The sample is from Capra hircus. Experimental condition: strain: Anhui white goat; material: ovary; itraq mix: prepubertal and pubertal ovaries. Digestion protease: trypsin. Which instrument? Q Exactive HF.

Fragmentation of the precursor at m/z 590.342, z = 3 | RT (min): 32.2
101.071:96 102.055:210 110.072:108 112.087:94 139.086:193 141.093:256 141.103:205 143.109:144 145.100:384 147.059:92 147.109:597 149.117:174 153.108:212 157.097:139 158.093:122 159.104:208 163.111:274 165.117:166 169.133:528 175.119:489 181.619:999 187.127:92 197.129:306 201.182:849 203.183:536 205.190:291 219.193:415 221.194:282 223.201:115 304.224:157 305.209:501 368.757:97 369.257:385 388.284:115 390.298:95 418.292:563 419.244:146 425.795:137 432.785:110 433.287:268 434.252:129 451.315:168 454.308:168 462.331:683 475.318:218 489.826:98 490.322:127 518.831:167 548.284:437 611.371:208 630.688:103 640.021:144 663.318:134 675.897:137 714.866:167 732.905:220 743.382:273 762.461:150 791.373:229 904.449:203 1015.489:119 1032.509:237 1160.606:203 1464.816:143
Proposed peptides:
1. [+304.2054]-K[+304.2054]QLQDEMLR [firm]
PTMs: an iTRAQ 8-plex tag on the N-terminus and an iTRAQ 8-plex tag on K1
Elemental formula: C62[13C]14H133N21[15N]2O22S
Share of listed intensity explained: 28%
Cleavages seen: 7 of 8
Measured neutral mass: 1768.004 Da
Order taken from the database: M7-L8
Peaks accounted for: y1 at 175.119; y3 at 419.244; y4 at 548.284; y5 at 663.318; y6 at 791.373; y7 at 904.449; y8 at 1032.509; b1^2+ at 369.257; b2^2+ at 433.287; b3^2+ at 489.826; b5^2+ at 611.371; b6^2+ at 675.897; y1-17 at 158.093; y8-17 at 1015.489; b7-17 at 1464.816; b7-17^2+ at 732.905; immonium Q at 101.071; immonium E at 102.055; immonium R-17 at 112.087; tag ion at 305.209